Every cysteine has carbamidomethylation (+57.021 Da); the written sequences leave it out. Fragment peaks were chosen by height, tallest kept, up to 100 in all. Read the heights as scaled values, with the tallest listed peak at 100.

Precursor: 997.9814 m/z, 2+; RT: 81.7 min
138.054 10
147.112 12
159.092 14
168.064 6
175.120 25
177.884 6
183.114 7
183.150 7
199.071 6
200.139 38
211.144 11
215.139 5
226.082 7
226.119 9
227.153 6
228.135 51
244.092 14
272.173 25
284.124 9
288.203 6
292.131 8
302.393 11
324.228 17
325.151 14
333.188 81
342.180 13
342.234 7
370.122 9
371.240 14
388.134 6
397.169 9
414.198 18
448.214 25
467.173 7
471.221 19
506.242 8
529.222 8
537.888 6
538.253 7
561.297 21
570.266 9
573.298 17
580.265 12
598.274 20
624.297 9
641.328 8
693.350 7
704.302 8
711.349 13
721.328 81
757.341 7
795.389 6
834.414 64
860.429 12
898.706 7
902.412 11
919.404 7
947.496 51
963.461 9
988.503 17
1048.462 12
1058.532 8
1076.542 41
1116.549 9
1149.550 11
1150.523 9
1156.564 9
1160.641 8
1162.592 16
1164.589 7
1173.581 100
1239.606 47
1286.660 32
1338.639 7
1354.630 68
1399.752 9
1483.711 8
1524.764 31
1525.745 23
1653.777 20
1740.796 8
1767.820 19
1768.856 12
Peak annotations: 175.12 (y1), 333.19 (y3), 448.21 (y4), 561.30 (y5), 721.33 (y6), 834.41 (y7), 947.50 (y8), 1076.54 (y9), 1239.61 (y10), 1354.63 (y11), 1653.78 (y13), 1767.82 (y14), 228.14 (b2), 342.18 (b3), 471.22 (b4), 641.33 (b5), 919.40 (b7), 1048.46 (b8), 704.30 (y6-17), 1058.53 (y9-18), 325.15 (b3-17), 624.30 (b5-17), 902.41 (b15-17^2), 200.14 (a2), 226.08 (int. NE-18), 244.09 (int. NE), 414.20 (int. NEK(ac)), 529.22 (int. NEK(ac)D)
Possible sequences: {"NLNEK(ac)DYELLCLDGTR": "fairly high"}
Formula: C84H135N23O31S
Theoretical neutral mass: 1993.9415 Da
Mass error: +3.4 ppm
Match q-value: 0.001
Organism: Homo sapiens
Neutral mass: 1993.948 Da

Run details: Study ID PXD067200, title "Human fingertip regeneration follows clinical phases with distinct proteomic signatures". This one is from Homo sapiens. Conditions of this sample: material: wound fluid; clinical group: fingertip amputation wound; treatment: silicone finger cap. Enzyme used for proteolysis: trypsin. Recorded on Q Exactive HF.